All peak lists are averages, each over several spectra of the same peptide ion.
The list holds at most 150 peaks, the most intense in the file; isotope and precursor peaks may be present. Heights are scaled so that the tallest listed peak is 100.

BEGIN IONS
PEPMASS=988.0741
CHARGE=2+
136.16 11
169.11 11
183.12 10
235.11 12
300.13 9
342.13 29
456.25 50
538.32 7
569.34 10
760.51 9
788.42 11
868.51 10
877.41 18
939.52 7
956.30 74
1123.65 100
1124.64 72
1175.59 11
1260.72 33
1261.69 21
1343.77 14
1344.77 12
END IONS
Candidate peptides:
1. LVELLM[Oxidation]HPSASVLIPALR, probability 0.90
Chemical formula: C90H155N23O24S
Cleavages seen: 7 of 17
Interpreted peaks:
b3 342.13
y4 456.25
y5 569.34
b14^2+ 760.51
y8 868.51
y9 939.52
y11 1123.65
y11 isotope 1124.64
y12 1260.72
y12 isotope 1261.69

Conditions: The sample was sourced from Zea mays. Dissociation method: HCD. Fragment tolerance: 0.5 m/z.